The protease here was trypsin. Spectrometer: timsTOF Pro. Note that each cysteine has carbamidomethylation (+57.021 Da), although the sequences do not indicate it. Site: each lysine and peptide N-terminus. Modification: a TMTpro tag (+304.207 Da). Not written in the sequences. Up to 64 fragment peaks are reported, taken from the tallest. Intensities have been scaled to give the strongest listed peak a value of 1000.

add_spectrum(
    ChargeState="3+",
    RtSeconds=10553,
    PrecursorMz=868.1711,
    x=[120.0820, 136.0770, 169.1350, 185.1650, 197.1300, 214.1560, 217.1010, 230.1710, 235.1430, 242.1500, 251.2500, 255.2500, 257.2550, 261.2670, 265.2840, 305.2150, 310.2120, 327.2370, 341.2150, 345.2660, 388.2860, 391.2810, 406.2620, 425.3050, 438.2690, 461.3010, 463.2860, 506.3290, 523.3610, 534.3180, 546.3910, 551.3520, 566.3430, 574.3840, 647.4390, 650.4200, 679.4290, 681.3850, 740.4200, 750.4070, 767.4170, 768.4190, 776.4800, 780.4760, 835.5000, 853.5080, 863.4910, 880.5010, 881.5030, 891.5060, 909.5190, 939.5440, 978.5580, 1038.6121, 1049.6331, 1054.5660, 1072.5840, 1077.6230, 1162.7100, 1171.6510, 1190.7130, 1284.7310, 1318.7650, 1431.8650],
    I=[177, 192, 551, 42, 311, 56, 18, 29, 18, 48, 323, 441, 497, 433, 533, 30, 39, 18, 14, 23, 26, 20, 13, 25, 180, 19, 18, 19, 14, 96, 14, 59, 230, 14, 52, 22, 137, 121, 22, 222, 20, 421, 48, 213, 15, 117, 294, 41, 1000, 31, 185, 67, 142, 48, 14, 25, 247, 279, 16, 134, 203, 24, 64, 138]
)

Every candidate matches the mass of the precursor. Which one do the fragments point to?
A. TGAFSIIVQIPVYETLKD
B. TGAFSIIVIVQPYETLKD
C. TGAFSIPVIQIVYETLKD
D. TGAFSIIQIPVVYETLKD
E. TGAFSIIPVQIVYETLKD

C

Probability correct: 99%
Ions assigned:
- b(6), 881.5030
- internal PV-CO, 169.1350
- b(5), 768.4190
- internal PV, 197.1300
- b(6)-H2O, 863.4910
- b(8), 1077.6230
- y(6), 1072.5840
- y(2), 566.3430
- b(5)-H2O, 750.4070
- y(4), 780.4760
- b(9), 1190.7130
- immonium Y, 136.0770
- y(5), 909.5190
- internal PVIQ, 438.2690
- immonium F, 120.0820
- b(7), 978.5580
- b(11), 1431.8650
- y(3), 679.4290
- y(7), 1171.6510
- b(4), 681.3850
- a(6), 853.5080
- b(3), 534.3180
- b(10), 1318.7650
- internal PVIQI, 551.3520
- internal IQ-CO, 214.1560
- internal TLK, 647.4390
- internal ETLK, 776.4800
- internal IQ, 242.1500
- internal IPV, 310.2120
- y(5)-H2O, 891.5060
- cleaved tag, 305.2150
- y(6)-H2O, 1054.5660
- y(8), 1284.7310
- internal PVIQIV, 650.4200
- a(5), 740.4200
- a(3), 506.3290
- b(2), 463.2860
- a(9), 1162.7100
- internal VIQ, 341.2150
- internal LK, 546.3910
- a(8), 1049.6331
- b(1), 406.2620